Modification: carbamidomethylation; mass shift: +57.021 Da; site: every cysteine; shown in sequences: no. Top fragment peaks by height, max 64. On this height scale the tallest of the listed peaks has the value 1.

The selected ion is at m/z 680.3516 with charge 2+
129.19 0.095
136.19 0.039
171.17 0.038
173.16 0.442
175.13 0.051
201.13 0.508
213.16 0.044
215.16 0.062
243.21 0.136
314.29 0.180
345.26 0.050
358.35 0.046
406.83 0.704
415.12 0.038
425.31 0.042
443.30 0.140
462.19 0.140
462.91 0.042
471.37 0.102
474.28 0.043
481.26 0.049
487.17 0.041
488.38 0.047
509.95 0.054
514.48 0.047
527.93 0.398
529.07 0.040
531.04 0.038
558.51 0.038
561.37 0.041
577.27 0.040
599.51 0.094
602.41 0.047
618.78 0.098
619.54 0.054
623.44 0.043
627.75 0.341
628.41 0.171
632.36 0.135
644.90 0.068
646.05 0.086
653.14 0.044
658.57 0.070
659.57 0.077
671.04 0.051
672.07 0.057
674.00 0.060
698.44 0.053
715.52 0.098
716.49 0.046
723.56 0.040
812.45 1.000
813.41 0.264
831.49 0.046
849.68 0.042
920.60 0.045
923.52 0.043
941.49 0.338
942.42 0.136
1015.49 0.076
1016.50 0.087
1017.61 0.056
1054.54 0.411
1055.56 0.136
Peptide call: KDVMLQNGETPK, probability 0.95
Modified residues: none
Precursor mass error: +1.7 ppm
Bonds covered: 2 of 11
Protein: Chromodomain-helicase-DNA-binding protein 4 (Chd4, Q6PDQ2)
Position in protein: 1673-1684
Species: Mus musculus
Neutral mass: 1358.689 Da
Order taken from the database: K1-Q6, N7-E9, T10-K12
Fragment annotation:
mz,ion
345.26,y3 +TPK
715.52,b6
1015.49,b9 +NGE
129.19,y1-H2O
628.41,y6-NH3
314.29,y6-H2O++
698.44,b6-NH3
812.45,b7-NH3
716.49,b6 13C
813.41,b7-NH3 13C

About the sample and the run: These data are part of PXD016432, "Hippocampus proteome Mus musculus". The sample is from Mus musculus. Enzyme: trypsin. Acquisition details: instrument Orbitrap Fusion ETD, fragmentation HCD. Expect fragment mass errors of up to 0.5 m/z.